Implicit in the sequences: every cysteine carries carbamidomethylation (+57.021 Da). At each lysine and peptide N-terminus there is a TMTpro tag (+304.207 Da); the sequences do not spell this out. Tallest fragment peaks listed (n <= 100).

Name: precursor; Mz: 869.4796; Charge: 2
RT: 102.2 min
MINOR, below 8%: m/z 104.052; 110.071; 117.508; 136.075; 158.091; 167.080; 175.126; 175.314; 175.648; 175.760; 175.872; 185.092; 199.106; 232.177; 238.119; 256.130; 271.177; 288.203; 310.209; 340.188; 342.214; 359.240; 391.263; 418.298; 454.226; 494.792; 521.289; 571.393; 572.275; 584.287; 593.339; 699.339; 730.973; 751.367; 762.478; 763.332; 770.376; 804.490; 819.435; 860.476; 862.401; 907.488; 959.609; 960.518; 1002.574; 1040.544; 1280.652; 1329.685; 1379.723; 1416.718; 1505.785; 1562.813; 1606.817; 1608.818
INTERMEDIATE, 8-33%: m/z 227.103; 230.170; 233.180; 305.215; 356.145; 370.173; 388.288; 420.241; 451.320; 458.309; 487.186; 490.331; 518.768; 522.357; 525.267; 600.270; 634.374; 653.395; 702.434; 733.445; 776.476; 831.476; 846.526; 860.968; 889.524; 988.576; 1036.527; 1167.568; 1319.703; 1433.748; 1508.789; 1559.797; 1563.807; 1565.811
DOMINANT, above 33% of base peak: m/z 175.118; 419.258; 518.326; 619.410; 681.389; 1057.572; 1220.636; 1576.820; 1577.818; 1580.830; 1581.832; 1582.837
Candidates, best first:
  NVYPEEMIVALR, probability 99%
Calculated monoisotopic mass: 1736.9456 Da; Mass error: -0.5 ppm; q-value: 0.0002; Measured neutral mass: 1736.945 Da; Residues whose order the peaks leave open: none
Fragment matches: M immonium 104.052; Y immonium 136.075; y1-NH3 158.091; y1 175.118; y2-NH3 271.177; y2 288.203; intact tag 305.215; y3-NH3 342.214; PEE internal 356.145; y3 359.240; a1 391.263; b1 419.258; y4 458.309; PEEM internal 487.186; a2 490.331; b2 518.326; y5 571.393; PEEMI internal 600.270; a3 653.395; b3 681.389; PEEMIV internal 699.339; y6 702.434; y7 831.476; p-H2O^2 860.476; p-NH3^2 860.968; b5 907.488; y8 960.518; b6 1036.527; y9-NH3 1040.544; y9 1057.572; b7 1167.568; y10 1220.636; b8 1280.652; y11 1319.703; b9 1379.723

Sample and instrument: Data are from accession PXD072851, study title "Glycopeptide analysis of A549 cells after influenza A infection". Enzyme used for proteolysis: trypsin. The data were collected using HCD fragmentation.